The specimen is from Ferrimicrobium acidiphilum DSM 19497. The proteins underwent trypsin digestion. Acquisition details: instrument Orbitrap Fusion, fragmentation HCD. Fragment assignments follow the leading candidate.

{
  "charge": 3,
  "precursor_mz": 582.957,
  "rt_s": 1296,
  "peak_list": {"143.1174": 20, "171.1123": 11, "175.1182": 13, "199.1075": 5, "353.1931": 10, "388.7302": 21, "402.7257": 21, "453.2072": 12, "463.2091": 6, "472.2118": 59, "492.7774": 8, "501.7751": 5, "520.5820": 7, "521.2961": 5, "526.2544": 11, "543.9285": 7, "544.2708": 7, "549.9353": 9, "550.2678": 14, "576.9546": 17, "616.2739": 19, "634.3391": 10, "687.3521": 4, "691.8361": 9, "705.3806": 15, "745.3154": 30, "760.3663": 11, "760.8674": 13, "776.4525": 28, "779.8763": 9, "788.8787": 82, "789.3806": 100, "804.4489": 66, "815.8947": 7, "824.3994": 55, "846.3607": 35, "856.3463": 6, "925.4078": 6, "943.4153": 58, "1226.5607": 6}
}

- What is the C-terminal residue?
  Residue: arginine (R).

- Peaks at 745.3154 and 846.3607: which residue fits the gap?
  The gap equals 101.0453 and corresponds to threonine (T), which has a residue mass of 101.0477.

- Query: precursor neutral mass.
  Result 1745.849 Da; calc: (m/z − 1.00728) × 3.

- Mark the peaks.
  a2	143.1174
b2	171.1123
y1	175.1182
internal-PT	199.1075
b7^2+	353.1931
b8^2+	402.7257
y3	453.2072
y7-H2O^2+	463.2091
y7^2+	472.2118
b10-H2O^2+	492.7774
b10^2+	501.7751
b5	521.2961
y13^3+	526.2544
y14^3+	549.9353
y14^3+ iso1	550.2678
precursor-H2O^3+	576.9546
y4	616.2739
y11^2+	691.8361
b7	705.3806
y5	745.3154
y12^2+	760.3663
y12^2+ iso1	760.8674
a8	776.4525
y13-H2O^2+	779.8763
y13^2+	788.8787
y13^2+ iso1	789.3806
b8	804.4489
y14-NH3^2+	815.8947
y14^2+	824.3994
y6	846.3607
y7-H2O	925.4078
y7	943.4153
y10	1226.5607

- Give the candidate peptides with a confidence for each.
  VAGHRPSVPTEYYDR
Estimated probability: 99%